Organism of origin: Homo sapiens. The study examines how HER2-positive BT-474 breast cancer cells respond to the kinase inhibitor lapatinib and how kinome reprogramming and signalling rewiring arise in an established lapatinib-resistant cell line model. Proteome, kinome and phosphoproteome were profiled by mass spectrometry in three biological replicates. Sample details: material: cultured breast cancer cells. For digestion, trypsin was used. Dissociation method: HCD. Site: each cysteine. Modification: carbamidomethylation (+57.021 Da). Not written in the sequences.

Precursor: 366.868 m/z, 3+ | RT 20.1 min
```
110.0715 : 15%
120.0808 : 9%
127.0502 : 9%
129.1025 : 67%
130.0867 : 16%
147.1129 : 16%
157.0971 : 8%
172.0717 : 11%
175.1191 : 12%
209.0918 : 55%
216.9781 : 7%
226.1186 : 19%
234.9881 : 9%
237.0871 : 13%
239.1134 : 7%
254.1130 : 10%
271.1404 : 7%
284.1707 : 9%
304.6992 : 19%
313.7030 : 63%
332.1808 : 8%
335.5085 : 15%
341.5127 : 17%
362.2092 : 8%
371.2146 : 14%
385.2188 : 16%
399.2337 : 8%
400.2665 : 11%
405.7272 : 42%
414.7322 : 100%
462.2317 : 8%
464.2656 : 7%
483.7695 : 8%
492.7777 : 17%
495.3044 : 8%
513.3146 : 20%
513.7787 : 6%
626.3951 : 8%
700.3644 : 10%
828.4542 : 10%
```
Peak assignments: 147.1129 [y1], 284.1707 [y2], 385.2188 [y3], 513.3146 [y4], 626.3951 [y5], 313.7030 [y5(2+)], 371.2146 [y6(2+)], 828.4542 [y7], 414.7322 [y7(2+)], 464.2656 [y8(2+)], 492.7777 [y9(2+)], 172.0717 [b2], 271.1404 [b3], 129.1025 [y1-18], 130.0867 [y1-17], 495.3044 [y4-18], 304.6992 [y5-18(2+)], 362.2092 [y6-18(2+)], 405.7272 [y7-18(2+)], 483.7695 [y9-18(2+)], 254.1130 [b3-17], 157.0971 [internal-GV], 239.1134 [internal-TH], 110.0715 [imm(H)]
Assignment: NGVSDIKTHK
How sure: very high, 99%
Mods: none
Monoisotopic mass: 1097.5829 Da
Backbone bonds with an ion: 9 of 9
Residues the ladder does not order: none